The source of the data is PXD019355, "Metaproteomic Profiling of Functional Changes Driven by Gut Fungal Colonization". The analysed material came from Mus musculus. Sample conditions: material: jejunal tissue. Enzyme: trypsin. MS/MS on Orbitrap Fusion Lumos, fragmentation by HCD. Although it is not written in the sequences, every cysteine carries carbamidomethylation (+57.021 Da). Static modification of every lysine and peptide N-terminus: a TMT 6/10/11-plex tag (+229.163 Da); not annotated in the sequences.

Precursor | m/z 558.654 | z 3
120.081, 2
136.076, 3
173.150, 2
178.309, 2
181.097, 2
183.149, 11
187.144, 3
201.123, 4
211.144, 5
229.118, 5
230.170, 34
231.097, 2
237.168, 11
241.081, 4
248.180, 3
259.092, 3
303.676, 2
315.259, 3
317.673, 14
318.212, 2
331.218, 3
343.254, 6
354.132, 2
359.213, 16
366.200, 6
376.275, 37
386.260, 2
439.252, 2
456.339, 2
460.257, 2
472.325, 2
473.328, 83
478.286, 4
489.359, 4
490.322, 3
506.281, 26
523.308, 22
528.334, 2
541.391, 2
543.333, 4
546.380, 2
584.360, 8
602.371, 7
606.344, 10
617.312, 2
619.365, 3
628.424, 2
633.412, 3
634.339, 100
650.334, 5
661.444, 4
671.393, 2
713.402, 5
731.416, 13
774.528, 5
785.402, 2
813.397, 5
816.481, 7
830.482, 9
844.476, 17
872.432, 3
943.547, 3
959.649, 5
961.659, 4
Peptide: EFQPLVEEPK, 99%
Elemental formula: C72[13C]8H126N14[15N]2O22
Monoisotopic mass: 1672.9442 Da
Intensity explained: 76%
Cleavages seen: 8 of 9
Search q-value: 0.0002
From protein: Albumin (Alb, P07724)
Observed mass: 1672.940 Da
Order not fixed by the main ion series: P4-L5
Matched peaks: immonium F 120.081 | int PL-28 183.149 | int VE-28 201.123 | int PL 211.144 | int VE 229.118 | cleaved tag 230.170 | int EE-28 231.097 | y2^2+ 237.168 | int EE-18 241.081 | int EE 259.092 | a1 331.218 | b1 359.213 | y1 376.275 | y9^3+ 439.252 | y2 473.328 | a2 478.286 | b2 506.281 | y3-18 584.360 | y3 602.371 | a3 606.344 | b3-17 617.312 | b3 634.339 | y4-18 713.402 | y4 731.416 | a5 816.481 | y5 830.482 | b5 844.476 | b6 943.547